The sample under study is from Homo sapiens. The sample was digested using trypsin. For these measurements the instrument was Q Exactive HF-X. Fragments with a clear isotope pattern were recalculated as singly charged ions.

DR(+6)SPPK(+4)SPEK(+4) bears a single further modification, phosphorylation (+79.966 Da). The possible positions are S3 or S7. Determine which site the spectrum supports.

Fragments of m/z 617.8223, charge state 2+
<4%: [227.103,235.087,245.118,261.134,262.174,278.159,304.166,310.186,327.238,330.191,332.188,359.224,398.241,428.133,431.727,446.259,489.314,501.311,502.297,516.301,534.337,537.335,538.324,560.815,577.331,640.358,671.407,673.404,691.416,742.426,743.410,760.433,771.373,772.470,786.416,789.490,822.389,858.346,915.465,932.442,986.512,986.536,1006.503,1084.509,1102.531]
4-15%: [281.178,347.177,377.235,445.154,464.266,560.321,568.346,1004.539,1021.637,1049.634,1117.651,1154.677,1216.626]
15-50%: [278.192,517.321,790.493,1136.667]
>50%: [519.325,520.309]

S3 accounts for b3 at 445.154, y4 at 464.266 and y7 at 790.493, which S7 cannot do. S3 is the modified position, so the peptide reads DR(+6)S(ph)PPK(+4)SPEK(+4).

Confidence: 0.99
Peak labels:
262.174 → y2-H2O
278.159 → b2
347.177 → b3-H3PO4
359.224 → y3-H2O
377.235 → y3
428.133 → b3-NH3
445.154 → b3
446.259 → y4-H2O
464.266 → y4
673.404 → b6-H3PO4
760.433 → b7-H3PO4
790.493 → y7
986.536 → b9-H3PO4
1021.637 → y9-H3PO4
1084.509 → b9